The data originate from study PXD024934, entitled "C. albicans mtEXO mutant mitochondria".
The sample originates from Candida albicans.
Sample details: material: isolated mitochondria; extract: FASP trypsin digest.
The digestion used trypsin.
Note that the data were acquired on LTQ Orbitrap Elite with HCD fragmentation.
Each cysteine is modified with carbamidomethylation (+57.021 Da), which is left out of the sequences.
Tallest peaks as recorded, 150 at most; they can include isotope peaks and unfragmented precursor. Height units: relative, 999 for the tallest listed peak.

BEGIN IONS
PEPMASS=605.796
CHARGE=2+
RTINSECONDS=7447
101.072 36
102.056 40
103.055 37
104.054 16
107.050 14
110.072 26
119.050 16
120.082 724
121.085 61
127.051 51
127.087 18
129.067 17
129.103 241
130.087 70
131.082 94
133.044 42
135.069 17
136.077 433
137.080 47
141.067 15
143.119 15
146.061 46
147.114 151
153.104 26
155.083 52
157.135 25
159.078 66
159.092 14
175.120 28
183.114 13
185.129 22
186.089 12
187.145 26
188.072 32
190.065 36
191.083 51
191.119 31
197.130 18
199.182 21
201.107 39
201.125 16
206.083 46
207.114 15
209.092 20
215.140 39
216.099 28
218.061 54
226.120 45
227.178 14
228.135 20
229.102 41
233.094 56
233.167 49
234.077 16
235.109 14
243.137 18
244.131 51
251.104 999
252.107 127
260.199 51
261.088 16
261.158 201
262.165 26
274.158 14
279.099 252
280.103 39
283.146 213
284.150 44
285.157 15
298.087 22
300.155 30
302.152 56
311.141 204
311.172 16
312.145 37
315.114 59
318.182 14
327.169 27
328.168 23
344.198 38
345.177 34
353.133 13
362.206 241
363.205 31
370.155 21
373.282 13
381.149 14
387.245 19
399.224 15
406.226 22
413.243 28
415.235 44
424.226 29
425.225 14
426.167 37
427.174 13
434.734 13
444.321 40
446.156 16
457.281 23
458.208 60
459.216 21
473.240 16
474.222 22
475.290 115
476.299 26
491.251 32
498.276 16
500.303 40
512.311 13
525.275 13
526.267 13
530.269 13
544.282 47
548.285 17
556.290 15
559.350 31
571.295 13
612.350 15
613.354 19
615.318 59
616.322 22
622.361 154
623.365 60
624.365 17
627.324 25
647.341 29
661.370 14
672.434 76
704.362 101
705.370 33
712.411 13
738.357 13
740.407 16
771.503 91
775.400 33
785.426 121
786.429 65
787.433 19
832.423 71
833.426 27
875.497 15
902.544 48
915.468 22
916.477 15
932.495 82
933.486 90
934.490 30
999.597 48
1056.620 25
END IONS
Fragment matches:
147.114 y1
261.158 y2
362.206 y3
475.290 y4
622.361 y5
785.426 y6
932.495 y7
548.285 y8(2+)
279.099 b2
426.167 b3
129.103 y1-H2O
130.087 y1-NH3
244.131 y2-NH3
344.198 y3-H2O
345.177 y3-NH3
457.281 y4-H2O
915.468 y7-NH3
261.088 b2-H2O
251.104 a2
187.145 int. LT-CO
197.130 int. LT-H2O
215.140 int. LT
216.099 int. TN
283.146 int. YF-CO
311.141 int. YF
424.226 int. YFL
458.208 int. FYF
525.275 int. YFLT
571.295 int. FYFL
120.082 imm F
136.077 imm Y
121.085 imm F isotope
137.080 imm Y isotope
252.107 a2 isotope
280.103 b2 isotope
284.150 int. YF-CO isotope
312.145 int. YF isotope
425.225 int. YFL isotope
427.174 b3 isotope
623.365 y5 isotope
624.365 y5 2nd isotope
786.429 y6 isotope
787.433 y6 2nd isotope
916.477 y7-NH3 isotope
Possible identities:
1. DYFYFLTNK (99%)
Modifications: none; Molecular formula: C60H79N11O16; Theoretical neutral mass: 1209.5706 Da; Backbone bonds with an ion: 8 of 8; Protein: Uncharacterized protein (CAALFM_C102490CA, Q5AIB5); Residues: 294-302; Protein's organism: Candida albicans; Residues whose order the peaks leave open: none